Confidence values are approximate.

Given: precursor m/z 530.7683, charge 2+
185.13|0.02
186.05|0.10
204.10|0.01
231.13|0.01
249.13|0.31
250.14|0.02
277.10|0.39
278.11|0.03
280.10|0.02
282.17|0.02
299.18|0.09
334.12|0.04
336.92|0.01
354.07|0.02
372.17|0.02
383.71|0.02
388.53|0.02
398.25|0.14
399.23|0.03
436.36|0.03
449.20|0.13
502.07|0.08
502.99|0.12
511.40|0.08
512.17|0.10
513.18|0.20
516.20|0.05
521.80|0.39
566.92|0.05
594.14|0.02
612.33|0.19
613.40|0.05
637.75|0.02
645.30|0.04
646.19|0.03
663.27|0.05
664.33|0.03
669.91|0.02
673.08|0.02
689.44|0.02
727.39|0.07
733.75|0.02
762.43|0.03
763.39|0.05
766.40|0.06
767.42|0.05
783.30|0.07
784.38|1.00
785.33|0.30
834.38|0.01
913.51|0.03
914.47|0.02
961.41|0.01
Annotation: 185.13: y1+, 249.13: a2+, 277.10: b2+, 299.18: y2+, 334.12: b3+, 398.25: y3+, 399.23: y3+ isotope, 449.20: b4+, 511.40: y4+, 521.80: p-H2O++, 612.33: y5+, 613.40: y5+ isotope, 645.30: b6-H2O+, 663.27: b6+, 664.33: b6+ isotope, 727.39: y6+, 762.43: b7+, 766.40: y7-H2O+, 784.38: y7+, 785.33: y7+ isotope, 913.51: y8+
Peptide candidates:
  FEGDTLVNR(+10)	0.99
Modifications: a heavy SILAC label on R9; Chemical formula: C39[13C]6H71N9[15N]4O16; Calculated mass: 1059.5224 Da; Matched intensity: 73%; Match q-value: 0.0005; From protein: Green fluorescent protein (GFP, P42212); Position in protein: 114-122; Protein's organism: Aequorea victoria; Order taken from the database: none

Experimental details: Sample: Homo sapiens. Enzymatic digestion was performed using trypsin. The mass spectrometer was LTQ Orbitrap Velos. Fragments were measured at unit resolution, so match them within 0.5 m/z.